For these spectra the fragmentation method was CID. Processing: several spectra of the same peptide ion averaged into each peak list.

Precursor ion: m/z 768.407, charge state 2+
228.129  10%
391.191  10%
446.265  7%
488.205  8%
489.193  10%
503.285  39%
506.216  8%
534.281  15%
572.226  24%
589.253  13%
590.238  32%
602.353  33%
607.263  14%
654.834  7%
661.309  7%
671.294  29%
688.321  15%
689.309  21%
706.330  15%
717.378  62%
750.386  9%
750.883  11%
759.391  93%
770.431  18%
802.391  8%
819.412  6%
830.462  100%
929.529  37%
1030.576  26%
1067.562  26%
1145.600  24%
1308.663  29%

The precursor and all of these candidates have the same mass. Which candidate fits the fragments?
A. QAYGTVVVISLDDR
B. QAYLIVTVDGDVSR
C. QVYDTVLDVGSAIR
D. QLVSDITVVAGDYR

QVYDTVLDVGSAIR, labeled C.

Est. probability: 99%
Ions assigned:
mz,ion
446.265,y4
503.285,y5 +G
602.353,y6 +V
717.378,y7 +D
830.462,y8 +L
929.529,y9 +V
1030.576,y10 +T
1145.600,y11 +D
1308.663,y12 +Y
654.834,y12^2+
228.129,b2 +QV
391.191,b3 +Y
506.216,b4 +D
607.263,b5 +T
706.330,b6 +V
819.412,b7 +L
488.205,b4-H2O
489.193,b4-NH3
589.253,b5-H2O
590.238,b5-NH3
688.321,b6-H2O
689.309,b6-NH3
802.391,b7-NH3
759.391,precursor-H2O^2+